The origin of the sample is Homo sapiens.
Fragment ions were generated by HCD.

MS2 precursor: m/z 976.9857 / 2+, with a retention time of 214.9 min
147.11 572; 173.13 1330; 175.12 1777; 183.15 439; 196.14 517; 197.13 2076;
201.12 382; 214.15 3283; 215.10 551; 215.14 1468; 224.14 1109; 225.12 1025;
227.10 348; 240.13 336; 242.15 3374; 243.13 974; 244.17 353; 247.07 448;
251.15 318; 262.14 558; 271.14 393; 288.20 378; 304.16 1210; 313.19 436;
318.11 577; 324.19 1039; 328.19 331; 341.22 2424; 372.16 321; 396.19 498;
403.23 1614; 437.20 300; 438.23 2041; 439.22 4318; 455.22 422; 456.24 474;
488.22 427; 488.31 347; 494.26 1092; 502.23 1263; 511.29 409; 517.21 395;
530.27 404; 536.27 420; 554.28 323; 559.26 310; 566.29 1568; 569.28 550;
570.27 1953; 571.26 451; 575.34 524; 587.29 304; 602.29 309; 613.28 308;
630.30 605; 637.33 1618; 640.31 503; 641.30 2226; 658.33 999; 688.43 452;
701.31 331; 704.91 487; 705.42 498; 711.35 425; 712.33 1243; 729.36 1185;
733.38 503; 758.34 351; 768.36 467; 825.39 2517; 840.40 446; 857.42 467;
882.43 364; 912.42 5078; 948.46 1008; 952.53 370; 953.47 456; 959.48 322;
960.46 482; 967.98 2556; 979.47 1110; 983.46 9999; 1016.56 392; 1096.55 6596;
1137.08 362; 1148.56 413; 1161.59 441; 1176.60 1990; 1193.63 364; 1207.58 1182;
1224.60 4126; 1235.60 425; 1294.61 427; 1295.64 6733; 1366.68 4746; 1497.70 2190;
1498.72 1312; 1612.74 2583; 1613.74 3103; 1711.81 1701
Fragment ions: y1 +R at 175.12 | y2 +E at 304.16 | y3 +V at 403.23 | y4 +Y at 566.29 | y5 +A at 637.33 | y6 +M at 768.36 | y7 +G at 825.39 | y8 +S at 912.42 | y9 +A at 983.46 | y10 +I at 1096.55 | y11 +Q at 1224.60 | y12 +A at 1295.64 | y13 +A at 1366.68 | y14 +M at 1497.70 | y15 +D at 1612.74 | y16 +V at 1711.81 | b2 +QL at 242.15 | b3 +V at 341.22 | b4 +D at 456.24 | b5 +M at 587.29 | b6 +A at 658.33 | b7 +A at 729.36 | b8 +Q at 857.42 | y11-NH3 at 1207.58 | b2-H2O at 224.14 | b2-NH3 at 225.12 | b3-NH3 at 324.19 | b4-H2O at 438.23 | b4-NH3 at 439.22 | b5-H2O at 569.28 | b5-NH3 at 570.27 | b6-H2O at 640.31 | b6-NH3 at 641.30 | b7-H2O at 711.35 | b7-NH3 at 712.33 | b8-NH3 at 840.40 | b9-NH3 at 953.47 | a2 at 214.15 | precursor-H2O(2+) at 967.98 | VD internal at 215.10 | DM internal at 247.07 | AAQ internal at 271.14 | AQI internal at 313.19 | DMA internal at 318.11 | LVD internal at 328.19 | y15 M+1 at 1613.74
Top hit: QLVDMAAQIASGMAYVER
Certainty: 99%
Modified residues: none | Elemental formula: C83H137N23O27S2 | Calculated mass: 1951.9496 Da | Error: +3.7 ppm | Protein: Proto-oncogene tyrosine-protein kinase Src (SRC, P12931) | Protein's organism: Homo sapiens